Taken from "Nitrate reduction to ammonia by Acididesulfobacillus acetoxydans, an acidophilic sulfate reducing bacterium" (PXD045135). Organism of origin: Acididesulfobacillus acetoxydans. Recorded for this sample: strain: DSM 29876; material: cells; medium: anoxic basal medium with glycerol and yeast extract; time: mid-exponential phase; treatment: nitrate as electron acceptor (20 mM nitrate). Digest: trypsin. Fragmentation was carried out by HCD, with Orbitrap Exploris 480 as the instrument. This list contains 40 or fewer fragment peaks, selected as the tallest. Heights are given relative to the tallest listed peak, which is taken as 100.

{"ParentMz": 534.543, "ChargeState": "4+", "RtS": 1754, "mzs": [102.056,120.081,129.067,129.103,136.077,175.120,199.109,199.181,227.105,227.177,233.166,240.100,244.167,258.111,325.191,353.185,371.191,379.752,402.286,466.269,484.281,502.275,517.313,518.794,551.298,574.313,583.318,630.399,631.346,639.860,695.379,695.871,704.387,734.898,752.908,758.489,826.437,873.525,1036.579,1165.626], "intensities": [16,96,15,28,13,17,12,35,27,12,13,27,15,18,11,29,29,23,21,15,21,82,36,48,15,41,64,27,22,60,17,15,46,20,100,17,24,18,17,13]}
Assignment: EQIIFPEIEYDKIDKVR - 0.99
Elemental formula: C98H155N23O30
Calculated monoisotopic mass: 2134.1310 Da
Intensity explained: 91%
Bonds covered: 14 of 16
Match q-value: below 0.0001
From protein: Large ribosomal subunit protein uL5 (rplE, A0A8S0VVW0)
Location: 134-150
Taxon: Acididesulfobacillus acetoxydans
Neutral mass: 2134.143 Da
Order taken from the database: E1-Q2, K15-V16
Fragment assignments: 102.056 is a1 | 120.081 is F immonium | 136.077 is Y immonium | 175.120 is y1 | 199.109 is internal-PE-28 | 199.181 is internal-II-28 | 227.105 is internal-PE | 227.177 is internal-II | 240.100 is b2-18 | 258.111 is b2 | 353.185 is b3-18 | 371.191 is b3 | 379.752 is y6(2+) | 402.286 is y3 | 466.269 is b4-18 | 484.281 is b4 | 502.275 is y12(3+) | 517.313 is y4 | 518.794 is y8(2+) | 551.298 is y13(3+) | 574.313 is y9-18(2+) | 583.318 is y9(2+) | 630.399 is y5 | 631.346 is b5 | 639.860 is y10(2+) | 695.379 is y11-18(2+) | 695.871 is y11-17(2+) | 704.387 is y11(2+) | 752.908 is y12(2+) | 758.489 is y6 | 826.437 is y13(2+) | 873.525 is y7 | 1036.579 is y8 | 1165.626 is y9